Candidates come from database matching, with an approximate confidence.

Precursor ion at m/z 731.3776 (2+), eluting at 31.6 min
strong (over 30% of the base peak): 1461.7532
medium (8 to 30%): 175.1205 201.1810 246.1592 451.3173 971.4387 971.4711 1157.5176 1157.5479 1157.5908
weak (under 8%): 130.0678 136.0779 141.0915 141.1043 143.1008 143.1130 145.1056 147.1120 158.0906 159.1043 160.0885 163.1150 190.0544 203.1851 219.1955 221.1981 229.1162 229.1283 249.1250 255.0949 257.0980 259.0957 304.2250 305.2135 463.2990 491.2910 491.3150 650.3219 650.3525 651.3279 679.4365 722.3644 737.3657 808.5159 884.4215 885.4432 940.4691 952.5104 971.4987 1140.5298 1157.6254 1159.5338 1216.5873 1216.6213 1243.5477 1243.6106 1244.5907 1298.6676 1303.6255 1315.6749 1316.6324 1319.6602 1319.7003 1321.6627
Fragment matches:
* 175.12 = y1+ +R
* 246.16 = y2+ +A
* 650.32 = y6+
* 737.37 = y7+ +S
* 884.42 = y8+ +F
* 971.47 = y9+ +S
* 491.29 = b1+ +(itraq8)-W
* 940.47 = b6+
* 1216.59 = b8+ +FE
* 158.09 = y1-NH3+
* 229.13 = y2-NH3+
* 463.30 = a1+
* 722.36 = prec-H2O++
* 305.21 = intact tag
Putative peptide: (itraq8)-WSFSGAFEAR 0.99
Molecular formula: C61[13C]7H96N17[15N]O18 | Matched intensity: 20% | Backbone bonds with an ion: 7 of 9 | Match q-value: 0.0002 | Observed mass: 1460.741 Da

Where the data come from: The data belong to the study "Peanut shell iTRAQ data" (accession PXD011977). The origin of the sample is Arachis hypogaea. Sample details: run type: fraction series; material: shell; extract: high-pH reversed-phase peptide fraction; itraq channels: mixed treatment conditions. Proteins were proteolysed with trypsin. The instrument used was TripleTOF 5600.